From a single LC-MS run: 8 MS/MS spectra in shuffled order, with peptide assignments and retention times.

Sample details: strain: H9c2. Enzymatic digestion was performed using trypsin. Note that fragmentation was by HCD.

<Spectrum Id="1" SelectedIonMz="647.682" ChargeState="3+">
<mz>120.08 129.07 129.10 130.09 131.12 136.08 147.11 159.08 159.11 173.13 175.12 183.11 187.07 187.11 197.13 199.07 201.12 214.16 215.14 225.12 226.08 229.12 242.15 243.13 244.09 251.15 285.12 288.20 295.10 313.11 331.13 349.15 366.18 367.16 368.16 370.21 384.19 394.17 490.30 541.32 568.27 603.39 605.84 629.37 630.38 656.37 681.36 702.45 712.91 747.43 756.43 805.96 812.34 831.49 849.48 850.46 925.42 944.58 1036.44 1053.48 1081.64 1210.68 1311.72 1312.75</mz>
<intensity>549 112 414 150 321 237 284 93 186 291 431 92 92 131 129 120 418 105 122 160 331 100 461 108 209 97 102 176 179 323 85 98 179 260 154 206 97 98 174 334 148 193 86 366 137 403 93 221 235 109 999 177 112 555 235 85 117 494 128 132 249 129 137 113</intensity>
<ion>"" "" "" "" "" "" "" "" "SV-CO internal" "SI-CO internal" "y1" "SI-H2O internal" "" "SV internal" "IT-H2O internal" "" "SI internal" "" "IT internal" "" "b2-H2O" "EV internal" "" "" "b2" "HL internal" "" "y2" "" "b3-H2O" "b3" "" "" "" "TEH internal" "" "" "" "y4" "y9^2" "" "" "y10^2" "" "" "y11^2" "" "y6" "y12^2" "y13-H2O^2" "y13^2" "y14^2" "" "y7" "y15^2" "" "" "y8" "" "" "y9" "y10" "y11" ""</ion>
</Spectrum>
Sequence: ENSVSITEHLEVITTLR (prob. 99%)
Eluted at 16.6 min

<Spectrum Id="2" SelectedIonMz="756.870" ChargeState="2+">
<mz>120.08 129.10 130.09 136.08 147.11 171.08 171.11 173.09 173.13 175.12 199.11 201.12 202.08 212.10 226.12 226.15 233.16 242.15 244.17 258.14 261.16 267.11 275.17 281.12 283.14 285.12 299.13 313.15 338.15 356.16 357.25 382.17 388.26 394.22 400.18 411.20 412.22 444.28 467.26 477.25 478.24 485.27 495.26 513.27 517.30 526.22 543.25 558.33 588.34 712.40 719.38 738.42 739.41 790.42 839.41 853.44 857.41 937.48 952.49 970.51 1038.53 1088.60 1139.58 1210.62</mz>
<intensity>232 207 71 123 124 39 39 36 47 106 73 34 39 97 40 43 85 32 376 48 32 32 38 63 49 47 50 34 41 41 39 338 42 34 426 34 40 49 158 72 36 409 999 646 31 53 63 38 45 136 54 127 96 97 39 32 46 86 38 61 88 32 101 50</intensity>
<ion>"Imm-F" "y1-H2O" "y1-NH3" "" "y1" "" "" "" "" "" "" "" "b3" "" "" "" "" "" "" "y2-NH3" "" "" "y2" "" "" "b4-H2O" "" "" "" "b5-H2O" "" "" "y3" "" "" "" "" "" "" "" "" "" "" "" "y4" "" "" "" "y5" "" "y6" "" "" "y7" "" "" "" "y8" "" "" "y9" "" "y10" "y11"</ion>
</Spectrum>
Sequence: GGSTATTFAMAELQK (prob. 99%)
Eluted at 14.7 min

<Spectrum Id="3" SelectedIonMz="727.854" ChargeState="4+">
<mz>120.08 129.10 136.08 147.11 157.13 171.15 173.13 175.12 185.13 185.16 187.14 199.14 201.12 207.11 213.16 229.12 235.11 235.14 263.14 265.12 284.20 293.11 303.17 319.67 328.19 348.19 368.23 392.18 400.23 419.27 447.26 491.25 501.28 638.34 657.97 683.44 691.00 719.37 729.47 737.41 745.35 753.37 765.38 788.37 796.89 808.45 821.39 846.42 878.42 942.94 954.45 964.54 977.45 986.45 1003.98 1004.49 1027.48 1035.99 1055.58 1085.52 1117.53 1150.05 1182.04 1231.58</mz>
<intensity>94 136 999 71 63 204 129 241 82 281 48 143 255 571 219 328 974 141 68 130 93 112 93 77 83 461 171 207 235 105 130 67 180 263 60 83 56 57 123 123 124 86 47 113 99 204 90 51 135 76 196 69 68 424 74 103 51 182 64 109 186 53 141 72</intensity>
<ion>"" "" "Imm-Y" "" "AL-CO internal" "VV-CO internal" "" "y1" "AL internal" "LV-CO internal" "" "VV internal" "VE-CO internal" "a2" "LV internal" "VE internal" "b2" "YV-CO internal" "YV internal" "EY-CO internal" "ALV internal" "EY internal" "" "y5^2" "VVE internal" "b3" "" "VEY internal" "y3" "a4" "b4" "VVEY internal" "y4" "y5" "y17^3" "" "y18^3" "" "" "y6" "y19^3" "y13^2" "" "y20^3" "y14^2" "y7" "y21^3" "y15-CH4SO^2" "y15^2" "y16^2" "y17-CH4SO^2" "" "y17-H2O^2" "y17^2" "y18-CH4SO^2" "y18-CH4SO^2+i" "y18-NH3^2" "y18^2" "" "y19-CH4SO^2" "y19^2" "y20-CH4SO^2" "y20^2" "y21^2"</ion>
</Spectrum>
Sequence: YALVVEYVSEYSHQEM[Oxidation]GVAVHTPQR (prob. 99%)
Eluted at 15.7 min

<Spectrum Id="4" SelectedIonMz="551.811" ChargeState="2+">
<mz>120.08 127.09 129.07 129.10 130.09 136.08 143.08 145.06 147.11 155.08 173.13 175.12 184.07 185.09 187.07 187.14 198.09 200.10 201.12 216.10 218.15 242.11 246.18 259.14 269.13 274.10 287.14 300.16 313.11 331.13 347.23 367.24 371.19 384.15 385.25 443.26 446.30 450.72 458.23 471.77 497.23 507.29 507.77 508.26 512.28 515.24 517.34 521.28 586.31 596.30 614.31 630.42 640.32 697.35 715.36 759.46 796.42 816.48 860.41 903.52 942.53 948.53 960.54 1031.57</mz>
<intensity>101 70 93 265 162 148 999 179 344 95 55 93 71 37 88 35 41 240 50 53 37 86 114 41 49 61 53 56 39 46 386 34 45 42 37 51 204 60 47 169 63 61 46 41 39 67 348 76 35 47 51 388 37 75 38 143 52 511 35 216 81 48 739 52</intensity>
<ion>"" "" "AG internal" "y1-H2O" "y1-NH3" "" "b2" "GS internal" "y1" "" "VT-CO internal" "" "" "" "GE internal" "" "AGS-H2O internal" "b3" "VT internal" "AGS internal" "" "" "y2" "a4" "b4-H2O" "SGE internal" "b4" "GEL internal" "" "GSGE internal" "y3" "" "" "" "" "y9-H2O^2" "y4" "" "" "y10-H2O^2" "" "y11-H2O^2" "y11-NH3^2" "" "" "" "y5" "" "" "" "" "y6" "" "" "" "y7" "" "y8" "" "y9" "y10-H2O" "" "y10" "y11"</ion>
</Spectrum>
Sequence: AAGSGELAVTVK (prob. 99%)
Eluted at 11.2 min

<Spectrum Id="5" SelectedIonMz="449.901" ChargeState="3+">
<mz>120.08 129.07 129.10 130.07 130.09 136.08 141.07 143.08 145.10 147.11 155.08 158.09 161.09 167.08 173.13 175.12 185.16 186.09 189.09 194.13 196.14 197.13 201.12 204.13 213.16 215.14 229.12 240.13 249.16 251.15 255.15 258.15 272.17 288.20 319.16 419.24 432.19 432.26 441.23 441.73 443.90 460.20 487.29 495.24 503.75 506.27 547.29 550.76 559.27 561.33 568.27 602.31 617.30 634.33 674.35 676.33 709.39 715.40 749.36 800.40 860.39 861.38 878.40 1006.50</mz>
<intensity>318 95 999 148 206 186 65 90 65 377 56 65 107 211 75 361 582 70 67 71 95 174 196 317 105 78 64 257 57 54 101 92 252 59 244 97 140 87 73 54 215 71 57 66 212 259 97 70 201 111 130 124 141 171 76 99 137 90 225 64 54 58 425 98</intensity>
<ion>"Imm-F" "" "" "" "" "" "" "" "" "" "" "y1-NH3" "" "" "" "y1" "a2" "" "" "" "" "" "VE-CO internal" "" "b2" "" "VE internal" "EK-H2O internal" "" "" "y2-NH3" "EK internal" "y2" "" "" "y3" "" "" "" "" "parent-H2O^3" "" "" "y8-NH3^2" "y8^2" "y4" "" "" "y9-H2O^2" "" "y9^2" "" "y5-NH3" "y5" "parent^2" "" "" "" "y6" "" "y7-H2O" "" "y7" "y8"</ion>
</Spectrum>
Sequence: LVEKEDQSFPR (prob. 99%)
Eluted at 10.0 min

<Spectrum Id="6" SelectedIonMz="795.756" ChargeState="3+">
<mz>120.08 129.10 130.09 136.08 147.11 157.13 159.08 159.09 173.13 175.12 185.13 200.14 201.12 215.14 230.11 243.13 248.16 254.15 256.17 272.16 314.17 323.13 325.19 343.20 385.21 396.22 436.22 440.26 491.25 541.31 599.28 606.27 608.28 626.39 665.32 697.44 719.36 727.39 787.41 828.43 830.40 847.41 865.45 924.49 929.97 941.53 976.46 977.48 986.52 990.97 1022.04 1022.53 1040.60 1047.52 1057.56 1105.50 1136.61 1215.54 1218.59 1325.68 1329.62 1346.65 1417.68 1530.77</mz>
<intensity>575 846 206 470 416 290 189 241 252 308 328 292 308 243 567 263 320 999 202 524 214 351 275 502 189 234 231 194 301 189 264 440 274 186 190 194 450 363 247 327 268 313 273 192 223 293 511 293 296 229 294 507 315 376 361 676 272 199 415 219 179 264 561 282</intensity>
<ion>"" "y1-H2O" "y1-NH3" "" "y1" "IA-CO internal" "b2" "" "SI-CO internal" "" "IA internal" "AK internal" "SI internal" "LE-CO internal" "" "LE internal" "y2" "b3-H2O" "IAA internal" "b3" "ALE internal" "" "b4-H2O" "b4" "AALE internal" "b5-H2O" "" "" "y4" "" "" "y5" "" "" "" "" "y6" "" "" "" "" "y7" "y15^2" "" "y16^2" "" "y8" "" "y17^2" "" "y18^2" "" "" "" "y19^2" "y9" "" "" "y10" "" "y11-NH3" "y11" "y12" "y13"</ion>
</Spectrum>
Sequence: ASIAALEAKIAQLEEQLDNETK (prob. 99%)
Eluted at 20.4 min

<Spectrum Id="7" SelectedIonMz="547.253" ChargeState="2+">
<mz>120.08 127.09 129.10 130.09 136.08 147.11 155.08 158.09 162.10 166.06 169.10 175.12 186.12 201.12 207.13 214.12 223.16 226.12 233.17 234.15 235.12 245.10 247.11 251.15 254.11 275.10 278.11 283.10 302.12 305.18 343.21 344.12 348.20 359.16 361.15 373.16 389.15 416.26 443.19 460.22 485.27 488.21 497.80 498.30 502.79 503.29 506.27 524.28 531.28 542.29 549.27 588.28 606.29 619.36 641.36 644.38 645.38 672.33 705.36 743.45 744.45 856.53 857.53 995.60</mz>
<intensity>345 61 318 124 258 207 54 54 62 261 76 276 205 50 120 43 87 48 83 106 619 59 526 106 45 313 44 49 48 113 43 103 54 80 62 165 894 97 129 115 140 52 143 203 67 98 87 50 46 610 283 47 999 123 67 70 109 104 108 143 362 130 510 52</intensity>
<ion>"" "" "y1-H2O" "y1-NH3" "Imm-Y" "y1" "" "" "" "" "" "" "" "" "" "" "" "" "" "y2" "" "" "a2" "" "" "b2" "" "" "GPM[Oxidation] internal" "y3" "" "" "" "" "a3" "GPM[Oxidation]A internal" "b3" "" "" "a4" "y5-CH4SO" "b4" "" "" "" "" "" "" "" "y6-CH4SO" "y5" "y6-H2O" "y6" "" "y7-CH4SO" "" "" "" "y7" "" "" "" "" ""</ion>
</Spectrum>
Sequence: [Gln->pyro-Glu]-QYNVGPM[Oxidation]ASK (prob. 99%)
Eluted at 12.4 min

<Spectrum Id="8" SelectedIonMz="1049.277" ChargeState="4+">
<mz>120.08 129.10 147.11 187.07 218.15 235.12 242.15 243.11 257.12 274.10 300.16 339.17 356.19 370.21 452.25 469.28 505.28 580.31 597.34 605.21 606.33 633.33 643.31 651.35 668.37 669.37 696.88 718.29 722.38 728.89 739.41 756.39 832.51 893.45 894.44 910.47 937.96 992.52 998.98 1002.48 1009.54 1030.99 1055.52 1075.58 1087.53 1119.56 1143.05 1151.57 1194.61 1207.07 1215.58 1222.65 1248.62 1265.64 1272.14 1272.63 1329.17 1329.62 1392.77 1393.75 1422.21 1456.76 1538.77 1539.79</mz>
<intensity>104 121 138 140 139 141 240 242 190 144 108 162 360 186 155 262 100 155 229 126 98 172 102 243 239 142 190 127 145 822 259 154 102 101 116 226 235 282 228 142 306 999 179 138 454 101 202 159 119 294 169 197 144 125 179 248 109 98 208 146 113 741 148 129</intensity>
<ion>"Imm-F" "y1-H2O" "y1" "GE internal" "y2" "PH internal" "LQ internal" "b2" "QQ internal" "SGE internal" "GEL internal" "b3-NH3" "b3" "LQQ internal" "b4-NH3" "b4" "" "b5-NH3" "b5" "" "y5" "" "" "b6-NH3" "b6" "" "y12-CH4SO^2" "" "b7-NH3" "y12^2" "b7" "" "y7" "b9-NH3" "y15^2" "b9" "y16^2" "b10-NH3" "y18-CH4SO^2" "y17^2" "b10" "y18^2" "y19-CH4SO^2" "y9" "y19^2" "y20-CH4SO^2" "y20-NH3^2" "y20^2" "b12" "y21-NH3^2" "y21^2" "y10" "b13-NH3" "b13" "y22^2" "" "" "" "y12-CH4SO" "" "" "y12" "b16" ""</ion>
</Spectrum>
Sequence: QNLLQAAGNVGQASGELLQQIGESDTDPHFQDILM[Oxidation]QLAK (prob. 99%)
Eluted at 23.0 min